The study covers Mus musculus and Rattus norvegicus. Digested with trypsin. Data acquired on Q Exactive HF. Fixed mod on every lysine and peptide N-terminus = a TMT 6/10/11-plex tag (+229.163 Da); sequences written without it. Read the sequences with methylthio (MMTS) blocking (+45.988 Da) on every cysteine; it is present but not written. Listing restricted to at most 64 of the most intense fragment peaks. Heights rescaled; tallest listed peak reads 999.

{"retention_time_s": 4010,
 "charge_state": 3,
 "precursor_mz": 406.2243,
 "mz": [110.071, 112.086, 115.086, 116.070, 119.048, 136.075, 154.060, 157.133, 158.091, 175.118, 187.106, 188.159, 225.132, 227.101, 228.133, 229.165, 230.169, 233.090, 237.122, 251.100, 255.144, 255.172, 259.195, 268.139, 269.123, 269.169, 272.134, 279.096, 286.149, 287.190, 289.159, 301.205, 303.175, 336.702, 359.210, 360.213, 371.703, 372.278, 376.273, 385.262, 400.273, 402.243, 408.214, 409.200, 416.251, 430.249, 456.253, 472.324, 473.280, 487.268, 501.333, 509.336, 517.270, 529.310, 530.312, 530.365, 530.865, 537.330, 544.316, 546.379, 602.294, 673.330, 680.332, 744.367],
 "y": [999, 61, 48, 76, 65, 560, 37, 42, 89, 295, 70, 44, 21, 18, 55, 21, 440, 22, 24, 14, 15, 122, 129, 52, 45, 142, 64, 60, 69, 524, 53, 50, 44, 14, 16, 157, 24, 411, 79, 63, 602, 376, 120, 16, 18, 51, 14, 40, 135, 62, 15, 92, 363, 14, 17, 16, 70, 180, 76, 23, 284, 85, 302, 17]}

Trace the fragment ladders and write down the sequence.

The precursor's neutral mass is 1215.651 Da, given m/z 406.2243 and charge 3+.

y ladder (C-terminus first), start = water + proton (19.018):
y1 175.118: +156.100 = R
y2 303.175: +128.057 = Q
y3 402.243: +99.068 = V
y4 517.270: +115.027 = D
y5 680.332: +163.062 = Y
What is left from the last y ion to MH+: 536.33 = a gap, left open

b series from the N-terminal end, starting value H+ (1.007):
b1 287.190: +286.183 = G with the terminal +229.16
b2 400.273: +113.083 = L/I
b3 537.330: +137.057 = H

The peptide that matches is GLHYDVQR, with a calculated mass of 1215.656 Da. Caveat: nothing in these steps tells L from I.

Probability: 0.99
Fragment matches:
- y1, 175.118
- y2, 303.175
- y3, 402.243
- y4, 517.270
- y5, 680.332
- y6^2+, 409.200
- b1, 287.190
- b2, 400.273
- b3, 537.330
- b3^2+, 269.169
- b5^2+, 408.214
- y1-17, 158.091
- y2-17, 286.149
- a1, 259.195
- a2, 372.278
- a3, 509.336
- int. VQ, 228.133
- int. YD-28, 251.100
- int. YD, 279.096
- H immonium, 110.071
- R-17 immonium, 112.086
- Y immonium, 136.075
- intact tag, 230.169
Probable co-eluting peptide: AEGDAAALNR (3+, m/z 406.22): y2 289.159, b2 430.249, y4 473.280, b3 487.268, y5 544.316, b4 602.294, b5 673.330, b6 744.367